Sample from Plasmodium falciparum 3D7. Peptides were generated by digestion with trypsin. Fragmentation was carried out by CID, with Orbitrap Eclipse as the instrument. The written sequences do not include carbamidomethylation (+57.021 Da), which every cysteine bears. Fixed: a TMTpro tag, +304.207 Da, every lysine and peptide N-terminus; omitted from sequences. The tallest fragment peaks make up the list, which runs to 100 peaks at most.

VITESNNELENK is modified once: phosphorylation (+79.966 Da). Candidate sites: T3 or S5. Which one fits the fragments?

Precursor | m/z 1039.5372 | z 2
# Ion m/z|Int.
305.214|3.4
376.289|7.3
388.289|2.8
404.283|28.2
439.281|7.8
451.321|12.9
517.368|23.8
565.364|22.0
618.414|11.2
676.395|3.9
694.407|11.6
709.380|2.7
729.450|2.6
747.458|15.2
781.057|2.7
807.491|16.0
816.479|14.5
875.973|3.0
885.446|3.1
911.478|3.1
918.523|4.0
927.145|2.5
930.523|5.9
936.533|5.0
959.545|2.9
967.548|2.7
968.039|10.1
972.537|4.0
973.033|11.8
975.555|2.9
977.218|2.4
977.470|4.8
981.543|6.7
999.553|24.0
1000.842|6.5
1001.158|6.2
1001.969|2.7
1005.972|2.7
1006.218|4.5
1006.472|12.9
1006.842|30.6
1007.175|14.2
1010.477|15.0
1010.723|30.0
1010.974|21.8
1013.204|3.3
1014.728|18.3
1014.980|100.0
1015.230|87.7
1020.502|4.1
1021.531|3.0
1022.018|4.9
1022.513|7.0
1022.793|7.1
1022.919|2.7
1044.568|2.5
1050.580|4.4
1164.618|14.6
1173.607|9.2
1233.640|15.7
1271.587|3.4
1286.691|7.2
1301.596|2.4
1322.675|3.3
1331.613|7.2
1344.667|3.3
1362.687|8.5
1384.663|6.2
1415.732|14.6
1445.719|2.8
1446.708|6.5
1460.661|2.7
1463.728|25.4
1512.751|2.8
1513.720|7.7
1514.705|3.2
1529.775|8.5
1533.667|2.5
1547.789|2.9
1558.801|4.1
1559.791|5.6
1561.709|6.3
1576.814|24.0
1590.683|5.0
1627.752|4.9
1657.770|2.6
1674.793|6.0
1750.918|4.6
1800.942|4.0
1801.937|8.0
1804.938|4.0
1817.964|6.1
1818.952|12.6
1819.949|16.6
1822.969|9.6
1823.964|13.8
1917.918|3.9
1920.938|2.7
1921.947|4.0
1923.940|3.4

The modified site is S5, giving VITES(ph)NNELENK. The modification must be on S5, not on T3, to fit b3 at 618.414, b4 at 747.458 and y8 at 1331.613.

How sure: confident, 99%
Peaks accounted for: {"y1 +K": 451.321, "y2 +N": 565.364, "y3 +E": 694.407, "y4 +L": 807.491, "y5 +E": 936.533, "y6 +N": 1050.580, "y7 +N": 1164.618, "y8 +S(ph)": 1331.613, "y9 +E": 1460.661, "y10 +T": 1561.709, "y11 +I": 1674.793, "b1 +V": 404.283, "b2 +I": 517.368, "b3 +T": 618.414, "b4 +E": 747.458, "b8": 1271.587, "b9 +L": 1384.663, "b10 +E": 1513.720, "b11 +N": 1627.752, "y3-H2O": 676.395, "y5-H2O": 918.523, "y8-H3PO4": 1233.640, "y9-H3PO4": 1362.687, "y10-H3PO4": 1463.728, "y11-H3PO4": 1576.814, "y11-NH3": 1657.770, "b4-H2O": 729.450, "b5-H3PO4": 816.479, "b6-H3PO4": 930.523, "b7-H3PO4": 1044.568, "b8-H3PO4": 1173.607, "b9-H3PO4": 1286.691, "b10-H3PO4": 1415.732, "b11-H3PO4": 1529.775, "a1": 376.289, "intact tag": 305.214}